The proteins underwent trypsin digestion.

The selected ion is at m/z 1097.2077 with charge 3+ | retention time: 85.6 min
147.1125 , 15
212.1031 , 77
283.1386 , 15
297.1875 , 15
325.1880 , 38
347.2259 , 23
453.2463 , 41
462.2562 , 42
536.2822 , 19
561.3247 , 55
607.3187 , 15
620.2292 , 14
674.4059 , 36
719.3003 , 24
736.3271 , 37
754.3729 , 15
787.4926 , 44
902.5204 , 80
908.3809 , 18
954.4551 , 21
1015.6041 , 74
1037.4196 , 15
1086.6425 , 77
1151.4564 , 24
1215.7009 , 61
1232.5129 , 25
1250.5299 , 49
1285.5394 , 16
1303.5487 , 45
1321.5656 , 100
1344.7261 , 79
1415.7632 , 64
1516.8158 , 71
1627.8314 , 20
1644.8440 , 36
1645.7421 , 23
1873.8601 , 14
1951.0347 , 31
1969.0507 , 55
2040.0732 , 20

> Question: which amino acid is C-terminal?
K (lysine).

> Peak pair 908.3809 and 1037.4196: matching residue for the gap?
The gap equals 129.0387 and corresponds to glutamate (E), which has a residue mass of 129.0426.

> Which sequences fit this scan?
- YGSSAGNVGDEGGVAPNIQTAEEALDLIVDSIK - secure, 99%

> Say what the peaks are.
147.1125 (y1+); 347.2259 (y3+); 462.2562 (y4+); 561.3247 (y5+); 674.4059 (y6+); 787.4926 (y7+); 902.5204 (y8+); 1015.6041 (y9+); 1086.6425 (y10+); 1344.7261 (y12+); 1415.7632 (y13+); 1516.8158 (y14+); 1969.0507 (y18+); 2040.0732 (y19+); 736.3271 (b8+); 908.3809 (b10+); 1037.4196 (b11+); 1151.4564 (b13+); 1250.5299 (b14+); 1321.5656 (b15+); 1645.7421 (b18+); 1627.8314 (y15-NH3+); 1951.0347 (y18-H2O+); 620.2292 (b7-NH3+); 719.3003 (b8-NH3+); 1232.5129 (b14-H2O+); 1303.5487 (b15-H2O+); 212.1031 (PN internal); 283.1386 (APN internal); 325.1880 (PNI internal); 453.2463 (PNIQ internal)

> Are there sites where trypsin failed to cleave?
None present.